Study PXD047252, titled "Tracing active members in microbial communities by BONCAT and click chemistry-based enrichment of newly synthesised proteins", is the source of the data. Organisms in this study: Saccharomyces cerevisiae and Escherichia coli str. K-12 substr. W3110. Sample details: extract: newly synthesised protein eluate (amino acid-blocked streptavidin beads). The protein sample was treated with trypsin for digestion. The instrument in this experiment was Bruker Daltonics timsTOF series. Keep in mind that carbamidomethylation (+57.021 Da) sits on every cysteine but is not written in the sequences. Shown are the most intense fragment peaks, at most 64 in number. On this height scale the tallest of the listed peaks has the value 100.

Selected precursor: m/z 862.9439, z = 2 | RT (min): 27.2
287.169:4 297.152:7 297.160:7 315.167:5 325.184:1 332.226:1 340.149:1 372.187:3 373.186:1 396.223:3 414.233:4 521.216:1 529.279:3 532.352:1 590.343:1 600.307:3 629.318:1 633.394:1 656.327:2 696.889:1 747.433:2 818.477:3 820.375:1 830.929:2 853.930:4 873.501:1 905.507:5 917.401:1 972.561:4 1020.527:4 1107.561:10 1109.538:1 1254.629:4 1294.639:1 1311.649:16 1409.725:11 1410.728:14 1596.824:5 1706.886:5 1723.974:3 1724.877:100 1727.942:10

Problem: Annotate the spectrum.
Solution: 1724.877 = prec | 1311.649 = y13 | 1410.728 = y14 | 1107.561 = y11 | 297.152 = b4-H2O | 905.507 = y9 | 315.167 = b4 | 1596.824 = y16 | 414.233 = b5 | 1254.629 = y12 | 853.930 = prec-H2O²⁺ | 287.169 = a4 | 1020.527 = y10 | 396.223 = b5-H2O | 818.477 = y8 | 600.307 = b7-H2O | 747.433 = y7 | 656.327 = y13²⁺ | 820.375 = b9 | 633.394 = y6 | 332.226 = y3 | 1294.639 = y13-NH3 | 532.352 = y5

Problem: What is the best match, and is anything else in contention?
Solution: GASVVGFSDSANTSLGKK
Posterior probability: 99%

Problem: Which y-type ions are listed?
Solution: y3, y5, y6, y7, y8, y9, y10, y11, y12, y13, y14 and y16.

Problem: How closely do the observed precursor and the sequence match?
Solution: Taking 862.9443 as the calculated m/z, the error equals -0.5 ppm.